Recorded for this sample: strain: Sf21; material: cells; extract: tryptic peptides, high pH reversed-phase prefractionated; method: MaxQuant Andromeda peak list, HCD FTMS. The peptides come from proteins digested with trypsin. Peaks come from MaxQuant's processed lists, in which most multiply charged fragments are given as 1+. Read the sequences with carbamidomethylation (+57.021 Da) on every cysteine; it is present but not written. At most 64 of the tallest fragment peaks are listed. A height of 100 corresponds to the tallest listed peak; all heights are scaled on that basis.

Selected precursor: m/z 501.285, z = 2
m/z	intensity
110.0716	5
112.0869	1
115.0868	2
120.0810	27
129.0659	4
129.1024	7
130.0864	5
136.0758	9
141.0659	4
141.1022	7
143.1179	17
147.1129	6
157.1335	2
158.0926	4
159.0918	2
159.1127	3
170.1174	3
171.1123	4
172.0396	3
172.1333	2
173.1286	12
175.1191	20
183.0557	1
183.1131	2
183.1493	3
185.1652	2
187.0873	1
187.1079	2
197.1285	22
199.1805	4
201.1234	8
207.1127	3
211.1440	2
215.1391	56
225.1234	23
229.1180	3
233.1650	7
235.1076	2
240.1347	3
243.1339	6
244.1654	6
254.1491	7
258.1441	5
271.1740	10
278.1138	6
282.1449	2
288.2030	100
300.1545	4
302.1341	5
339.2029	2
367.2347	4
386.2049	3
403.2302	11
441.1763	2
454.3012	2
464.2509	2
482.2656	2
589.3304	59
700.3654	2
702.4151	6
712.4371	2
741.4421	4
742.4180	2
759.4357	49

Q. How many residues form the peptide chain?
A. Peptide length = 9 residues.

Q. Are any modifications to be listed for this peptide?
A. None.

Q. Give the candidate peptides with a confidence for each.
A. ELGLSVDLR
Assignment confidence: secure

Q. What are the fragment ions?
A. [(112.0869, "R-NH3 immonium"), (143.1179, "int LG-CO"), (158.0926, "y1-NH3"), (159.1127, "int SV-CO"), (171.1123, "int LG"), (173.1286, "int LS-CO"), (175.1191, "y1"), (183.1131, "int LS-H2O"), (187.1079, "int SV"), (201.1234, "int LS"), (215.1391, "a2"), (225.1234, "b2-H2O"), (229.1180, "int DL"), (240.1347, "int GLS-H2O"), (243.1339, "b2"), (258.1441, "int GLS"), (271.1740, "y2-NH3"), (282.1449, "b3-H2O"), (288.2030, "y2"), (300.1545, "b3"), (302.1341, "int SVD"), (386.2049, "y3-NH3"), (403.2302, "y3"), (482.2656, "b5-H2O"), (589.3304, "y5"), (702.4151, "y6"), (759.4357, "y7")]

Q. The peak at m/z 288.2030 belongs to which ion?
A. The signal at m/z 288.2030 is annotated y2: the last 2 residues (LR), charge 1+.

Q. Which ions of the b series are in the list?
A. b2 and b3.